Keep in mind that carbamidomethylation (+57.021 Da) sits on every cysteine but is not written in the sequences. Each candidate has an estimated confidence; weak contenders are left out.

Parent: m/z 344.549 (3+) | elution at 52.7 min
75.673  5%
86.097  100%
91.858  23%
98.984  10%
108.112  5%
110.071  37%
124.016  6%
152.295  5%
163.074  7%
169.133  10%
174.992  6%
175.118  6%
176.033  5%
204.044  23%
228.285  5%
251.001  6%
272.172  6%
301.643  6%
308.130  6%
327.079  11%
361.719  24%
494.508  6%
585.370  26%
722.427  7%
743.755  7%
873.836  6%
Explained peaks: 86.097 imm(L/I) | 110.071 imm(H) | 175.118 y1 | 272.172 y2 | 361.719 y6²⁺ | 585.370 y5 | 722.427 y6
Assignment: IPVHSIIPR, firm
Mods: none | Calculated monoisotopic mass: 1030.6287 Da | Share of listed intensity explained: 57% | Bond coverage: 4 of 8 | Protein match: Ubiquitin carboxyl-terminal hydrolase 3 (UBP3, Q01477) | Location: 452-460 | Neutral mass: 1030.625 Da

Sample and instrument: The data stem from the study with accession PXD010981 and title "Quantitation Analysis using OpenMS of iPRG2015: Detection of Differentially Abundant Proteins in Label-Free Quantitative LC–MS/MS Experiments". Sample species: Saccharomyces cerevisiae. Experimental condition: strain: S288c (ATCC 204508); material: tryptic digest of whole cells with spiked-in protein digests; spike-in mixture: sample 1. Digested with trypsin. MS instrument: Q Exactive | fragmentation: HCD.